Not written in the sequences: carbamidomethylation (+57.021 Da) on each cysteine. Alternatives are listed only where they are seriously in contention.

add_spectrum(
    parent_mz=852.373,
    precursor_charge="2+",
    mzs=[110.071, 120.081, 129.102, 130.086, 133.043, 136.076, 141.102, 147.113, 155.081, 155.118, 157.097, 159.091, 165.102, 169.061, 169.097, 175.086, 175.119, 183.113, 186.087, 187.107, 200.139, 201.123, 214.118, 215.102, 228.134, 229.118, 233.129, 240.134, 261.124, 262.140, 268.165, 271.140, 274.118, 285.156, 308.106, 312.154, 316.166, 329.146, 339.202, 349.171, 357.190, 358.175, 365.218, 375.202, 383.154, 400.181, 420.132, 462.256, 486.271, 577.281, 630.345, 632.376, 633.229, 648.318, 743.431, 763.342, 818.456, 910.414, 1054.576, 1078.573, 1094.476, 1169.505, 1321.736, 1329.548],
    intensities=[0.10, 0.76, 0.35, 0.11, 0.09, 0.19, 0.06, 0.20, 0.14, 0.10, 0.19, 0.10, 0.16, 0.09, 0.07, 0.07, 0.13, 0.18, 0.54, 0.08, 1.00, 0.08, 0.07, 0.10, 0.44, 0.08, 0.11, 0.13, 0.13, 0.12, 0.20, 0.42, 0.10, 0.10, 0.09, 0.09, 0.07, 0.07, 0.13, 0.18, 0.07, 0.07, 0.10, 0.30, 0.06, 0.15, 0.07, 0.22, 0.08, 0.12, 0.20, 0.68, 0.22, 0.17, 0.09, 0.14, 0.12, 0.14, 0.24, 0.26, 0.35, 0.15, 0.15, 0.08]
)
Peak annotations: 120.081 imm. F; 129.102 y1-H2O; 130.086 y1-NH3; 133.043 imm. C(cam); 147.113 y1; 159.091 imm. W; 183.113 int LS-H2O; 200.139 a2; 201.123 int LS; 228.134 b2; 229.118 int DL; 262.140 y2; 308.106 int FC; 349.171 y3; 357.190 b3-H2O; 358.175 b3-NH3; 375.202 b3; 420.132 int CGW[+15.9949]; 462.256 y4; 577.281 y5; 648.318 y6; 763.342 y7; 910.414 y8; 1094.476 y9-H2O; 1169.505 y10; 1329.548 y11
Top hit: NLFCGW[+15.9949]FDADLSDK (75%)
Observed mass: 1702.731 Da

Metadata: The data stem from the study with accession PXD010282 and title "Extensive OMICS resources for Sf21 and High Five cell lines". The study covers Spodoptera frugiperda and Trichoplusia ni. Cleaved with trypsin. These are deconvoluted peaks, so an ion of higher charge, the precursor included, can appear at its 1+ m/z.